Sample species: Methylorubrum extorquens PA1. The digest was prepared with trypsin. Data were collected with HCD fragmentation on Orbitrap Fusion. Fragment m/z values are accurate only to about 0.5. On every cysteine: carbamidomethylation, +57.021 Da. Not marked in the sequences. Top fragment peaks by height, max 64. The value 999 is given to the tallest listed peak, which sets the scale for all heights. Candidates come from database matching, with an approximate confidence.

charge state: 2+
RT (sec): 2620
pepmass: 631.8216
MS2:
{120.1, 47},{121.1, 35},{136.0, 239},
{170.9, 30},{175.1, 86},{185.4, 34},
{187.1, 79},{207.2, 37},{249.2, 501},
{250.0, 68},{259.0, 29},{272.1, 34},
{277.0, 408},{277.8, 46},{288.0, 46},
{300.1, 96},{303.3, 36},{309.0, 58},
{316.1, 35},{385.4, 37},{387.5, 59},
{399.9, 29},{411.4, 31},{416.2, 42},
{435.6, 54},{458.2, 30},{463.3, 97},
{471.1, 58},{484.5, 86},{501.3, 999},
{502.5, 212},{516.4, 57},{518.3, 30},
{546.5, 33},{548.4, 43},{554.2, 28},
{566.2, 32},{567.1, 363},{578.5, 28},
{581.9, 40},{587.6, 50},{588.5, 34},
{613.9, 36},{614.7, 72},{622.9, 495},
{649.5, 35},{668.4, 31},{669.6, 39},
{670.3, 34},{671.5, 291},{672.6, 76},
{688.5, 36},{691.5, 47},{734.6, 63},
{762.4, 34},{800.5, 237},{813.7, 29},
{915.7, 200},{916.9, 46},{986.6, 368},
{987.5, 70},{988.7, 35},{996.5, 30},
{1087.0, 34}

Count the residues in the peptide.
It contains 11 residues.

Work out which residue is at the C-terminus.
Arginine, symbol R.

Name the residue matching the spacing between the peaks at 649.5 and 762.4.
They sit 112.9 apart, and that matches leucine or isoleucine (L/I) (residue mass 113.1).

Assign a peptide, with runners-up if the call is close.
1. YLADEGIPTQR [very strong]

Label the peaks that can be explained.
501.3 y_4, 249.2 a_2, 622.9 parent-H2O++, 277.0 b_2, 986.6 y_9, 671.5 y_6, 800.5 y_7, 502.5 y_4 isotope, 915.7 y_8, 463.3 b_4, 175.1 y_1, 484.5 y_4-NH3, 672.6 y_6 isotope, 987.5 y_9 isotope, 916.9 y_8 isotope, 303.3 y_2, 649.5 b_6, 762.4 b_7